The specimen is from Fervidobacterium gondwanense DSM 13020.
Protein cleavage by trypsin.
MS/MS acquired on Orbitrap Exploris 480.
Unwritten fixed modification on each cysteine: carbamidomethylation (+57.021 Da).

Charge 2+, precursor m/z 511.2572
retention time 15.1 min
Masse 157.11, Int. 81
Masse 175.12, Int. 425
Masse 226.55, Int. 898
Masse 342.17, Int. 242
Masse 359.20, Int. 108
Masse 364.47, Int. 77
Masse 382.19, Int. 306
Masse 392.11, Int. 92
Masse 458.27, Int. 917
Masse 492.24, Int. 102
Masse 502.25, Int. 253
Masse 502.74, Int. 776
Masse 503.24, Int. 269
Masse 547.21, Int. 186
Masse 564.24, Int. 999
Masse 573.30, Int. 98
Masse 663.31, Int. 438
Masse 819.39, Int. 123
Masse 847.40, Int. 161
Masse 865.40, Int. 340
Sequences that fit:
1) RYEDVPSR (prob. 0.99)
Mods: none
Molecular formula: C43H68N14O15
Error: +1.0 ppm
Explained intensity: 75%
Backbone bonds with an ion: 5 of 7
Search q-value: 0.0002
Protein match: Beta-glucosidase (SAMN02745226_00449, A0A1M7S474)
Position in protein: 548-555
Species: Fervidobacterium gondwanense
Observed mass: 1020.500 Da
Ion assignments: b4 = 564.24 | y4 = 458.27 | p-NH3++ = 502.74 | b5 = 663.31 | y1 = 175.12 | y7 = 865.40 | p-H2O++ = 502.25 | y3-NH3 = 342.17 | b4-NH3 = 547.21 | b7 = 847.40 | a7 = 819.39 | y3 = 359.20 | y5 = 573.30 | y1-H2O = 157.11